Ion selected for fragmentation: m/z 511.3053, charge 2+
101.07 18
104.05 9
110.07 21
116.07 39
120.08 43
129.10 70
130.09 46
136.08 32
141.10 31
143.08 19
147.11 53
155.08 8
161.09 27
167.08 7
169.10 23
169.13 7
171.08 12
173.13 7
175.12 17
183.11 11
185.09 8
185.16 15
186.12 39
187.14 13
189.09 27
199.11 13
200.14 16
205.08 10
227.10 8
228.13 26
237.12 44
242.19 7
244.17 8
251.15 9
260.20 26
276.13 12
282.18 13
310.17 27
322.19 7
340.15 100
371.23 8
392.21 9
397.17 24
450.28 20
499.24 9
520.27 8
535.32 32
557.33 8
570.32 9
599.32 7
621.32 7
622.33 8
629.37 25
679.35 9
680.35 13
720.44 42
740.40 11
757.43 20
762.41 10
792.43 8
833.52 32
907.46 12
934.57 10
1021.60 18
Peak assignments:
- 147.11: y1 +K
- 260.20: y2 +L
- 535.32: y4 +FQ
- 720.44: y5 +K[+57.0215]
- 833.52: y6 +I
- 934.57: y7 +T
- 189.09: b2 +ST
- 762.41: b6
- 129.10: y1-H2O
- 130.09: y1-NH3
- 242.19: y2-H2O
- 371.23: y3-NH3
- 171.08: b2-H2O
- 161.09: a2
- 1021.60: p
- 101.07: Imm-Q
- 120.08: Imm-F
Potential peptides:
* STIK[+57.0215]FQLK	probable
Chemical formula: C47H80N12O13
Calculated monoisotopic mass: 1020.5968 Da
Backbone bonds with an ion: 6 of 7
From protein: Ribosomal protein (DASC09_042810, A0AAV5QQF4)
Observed mass: 1020.596 Da

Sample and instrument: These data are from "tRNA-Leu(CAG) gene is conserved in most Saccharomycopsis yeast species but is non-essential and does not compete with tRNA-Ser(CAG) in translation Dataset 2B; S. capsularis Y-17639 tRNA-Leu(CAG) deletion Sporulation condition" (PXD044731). Organism(s): Saccharomycopsis capsularis. Sample details: strain: NRRL Y-17639; genotype: tRNA-Leu(CAG) deletion; material: cells; treatment: sporulation condition; medium: YM agar; time: 24 days at 25 °C. Protease: trypsin. Measured on Q Exactive. Note that fragments of known charge are reported as if singly charged.